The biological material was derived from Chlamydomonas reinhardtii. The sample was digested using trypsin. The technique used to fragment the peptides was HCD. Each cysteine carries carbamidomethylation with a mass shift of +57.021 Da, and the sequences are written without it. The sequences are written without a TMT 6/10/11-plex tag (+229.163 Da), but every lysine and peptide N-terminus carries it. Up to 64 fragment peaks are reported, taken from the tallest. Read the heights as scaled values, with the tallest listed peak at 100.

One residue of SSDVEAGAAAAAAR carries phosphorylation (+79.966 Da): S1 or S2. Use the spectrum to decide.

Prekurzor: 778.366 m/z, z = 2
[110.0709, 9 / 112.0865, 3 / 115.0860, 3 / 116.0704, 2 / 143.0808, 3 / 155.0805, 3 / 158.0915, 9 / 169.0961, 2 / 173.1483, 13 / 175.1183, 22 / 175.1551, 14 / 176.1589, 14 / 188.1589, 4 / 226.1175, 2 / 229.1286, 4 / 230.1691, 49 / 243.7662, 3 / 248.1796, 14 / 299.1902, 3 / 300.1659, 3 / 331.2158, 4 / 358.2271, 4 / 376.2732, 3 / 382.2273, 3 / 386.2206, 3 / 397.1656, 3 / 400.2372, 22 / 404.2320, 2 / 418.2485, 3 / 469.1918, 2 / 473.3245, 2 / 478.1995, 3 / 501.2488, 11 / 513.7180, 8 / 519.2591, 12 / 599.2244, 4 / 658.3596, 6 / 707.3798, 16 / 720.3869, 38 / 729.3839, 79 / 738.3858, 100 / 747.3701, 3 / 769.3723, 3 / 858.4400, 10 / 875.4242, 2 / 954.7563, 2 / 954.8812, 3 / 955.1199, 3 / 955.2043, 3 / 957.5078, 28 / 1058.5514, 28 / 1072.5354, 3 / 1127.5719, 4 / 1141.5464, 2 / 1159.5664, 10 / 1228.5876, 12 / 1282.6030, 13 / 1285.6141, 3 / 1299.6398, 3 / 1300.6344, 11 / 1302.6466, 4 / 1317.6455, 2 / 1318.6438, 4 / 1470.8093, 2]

S1, not S2, is consistent with b1+ at 397.1656 and y13+ at 1159.5664. Answer: S1 (S[Phospho]SDVEAGAAAAAAR).

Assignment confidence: near certain, 99%
Assignments: precursor-H3PO4++ = 729.3839, tag ion = 230.1691, y11+ = 957.5078, y1+ = 175.1183, b3-H3PO4+ = 501.2488, y10+ = 858.4400, y13+ = 1159.5664, y1-NH3+ = 158.0915, y8+ = 658.3596, y2-NH3+ = 229.1286, b3+ = 599.2244, imm R-NH3 = 112.0865, y12+ = 1072.5354, y3-NH3+ = 300.1659, b1+ = 397.1656, b2-H3PO4+ = 386.2206